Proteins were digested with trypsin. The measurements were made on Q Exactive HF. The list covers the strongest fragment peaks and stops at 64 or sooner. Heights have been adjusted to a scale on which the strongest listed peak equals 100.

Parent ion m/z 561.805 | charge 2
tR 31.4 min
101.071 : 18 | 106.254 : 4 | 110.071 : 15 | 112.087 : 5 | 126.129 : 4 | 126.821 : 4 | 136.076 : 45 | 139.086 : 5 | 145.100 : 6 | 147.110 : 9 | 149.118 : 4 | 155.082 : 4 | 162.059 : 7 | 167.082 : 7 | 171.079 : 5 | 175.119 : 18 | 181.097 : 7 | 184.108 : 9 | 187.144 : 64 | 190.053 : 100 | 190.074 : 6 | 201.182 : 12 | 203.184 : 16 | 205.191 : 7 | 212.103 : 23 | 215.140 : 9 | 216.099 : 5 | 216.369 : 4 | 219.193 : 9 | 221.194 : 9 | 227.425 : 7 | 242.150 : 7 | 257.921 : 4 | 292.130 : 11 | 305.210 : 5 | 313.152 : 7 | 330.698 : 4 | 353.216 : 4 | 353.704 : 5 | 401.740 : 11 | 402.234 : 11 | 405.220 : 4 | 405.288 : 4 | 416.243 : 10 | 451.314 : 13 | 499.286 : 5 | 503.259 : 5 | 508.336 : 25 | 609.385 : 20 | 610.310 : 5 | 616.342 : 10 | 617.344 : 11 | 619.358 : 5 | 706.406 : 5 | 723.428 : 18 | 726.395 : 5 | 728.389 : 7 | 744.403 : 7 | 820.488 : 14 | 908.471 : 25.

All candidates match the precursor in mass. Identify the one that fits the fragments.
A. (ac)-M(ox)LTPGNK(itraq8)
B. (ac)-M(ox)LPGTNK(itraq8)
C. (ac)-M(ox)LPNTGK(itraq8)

C
Match counts for b and y ions: 3 for A, 4 for B and 6 for C.

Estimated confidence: 0.99
Matched peaks: 162.059 a1, 190.053 b1, 305.210 tag ion, 313.152 int PNT, 353.216 y4-H2O²⁺, 353.704 y4-NH3²⁺, 401.740 y5-H2O²⁺, 402.234 y5-NH3²⁺, 451.314 y1, 508.336 y2, 609.385 y3, 706.406 y4-NH3, 723.428 y4, 820.488 y5